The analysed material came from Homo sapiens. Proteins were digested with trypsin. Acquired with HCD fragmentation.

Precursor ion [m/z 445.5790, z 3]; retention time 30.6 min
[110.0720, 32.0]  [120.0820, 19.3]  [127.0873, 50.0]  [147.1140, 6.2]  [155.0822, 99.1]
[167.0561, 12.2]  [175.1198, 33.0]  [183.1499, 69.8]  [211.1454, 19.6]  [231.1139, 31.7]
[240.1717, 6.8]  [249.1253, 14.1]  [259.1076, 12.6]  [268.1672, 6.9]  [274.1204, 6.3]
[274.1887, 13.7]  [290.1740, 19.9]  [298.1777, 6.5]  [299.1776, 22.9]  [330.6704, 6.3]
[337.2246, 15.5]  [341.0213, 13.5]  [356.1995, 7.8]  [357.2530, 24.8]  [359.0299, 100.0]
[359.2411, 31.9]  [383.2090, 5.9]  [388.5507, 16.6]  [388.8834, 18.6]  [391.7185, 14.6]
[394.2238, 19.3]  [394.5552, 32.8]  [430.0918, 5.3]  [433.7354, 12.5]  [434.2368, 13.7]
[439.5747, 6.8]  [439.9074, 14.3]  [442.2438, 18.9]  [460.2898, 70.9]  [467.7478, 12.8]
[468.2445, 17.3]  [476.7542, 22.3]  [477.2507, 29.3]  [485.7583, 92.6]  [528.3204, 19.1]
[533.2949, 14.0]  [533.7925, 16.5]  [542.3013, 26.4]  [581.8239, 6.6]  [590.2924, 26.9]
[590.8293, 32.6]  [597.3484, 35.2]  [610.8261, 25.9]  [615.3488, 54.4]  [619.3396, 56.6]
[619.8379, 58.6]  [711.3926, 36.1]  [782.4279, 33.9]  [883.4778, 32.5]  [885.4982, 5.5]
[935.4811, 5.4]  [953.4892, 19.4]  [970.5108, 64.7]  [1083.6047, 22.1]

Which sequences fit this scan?
PGPLSTANHTALR - 0.99

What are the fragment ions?
110.0720: immonium H | 127.0873: a2 | 155.0822: b2 | 175.1198: y1 | 183.1499: int(PL-CO) | 211.1454: int(PL) | 268.1672: int(GPL) | 290.1740: y5-H2O++ | 298.1777: int(PLS) | 299.1776: y5++ | 356.1995: y6++ | 359.2411: y3 | 383.2090: y7-NH3++ | 391.7185: y7++ | 394.2238: y11+++ | 434.2368: b5-H2O | 439.5747: p-H2O+++ | 439.9074: p-NH3+++ | 442.2438: y8++ | 460.2898: y4 | 476.7542: y9-H2O++ | 477.2507: y9-NH3++ | 485.7583: y9++ | 533.2949: y10-H2O++ | 533.7925: y10-NH3++ | 542.3013: y10++ | 581.8239: y11-H2O++ | 590.8293: y11++ | 597.3484: y5 | 610.8261: y12-NH3++ | 619.3396: y12++ | 619.8379: y12++ isotope | 711.3926: y6 | 782.4279: y7 | 883.4778: y8 | 953.4892: y9-NH3 | 970.5108: y9 | 1083.6047: y10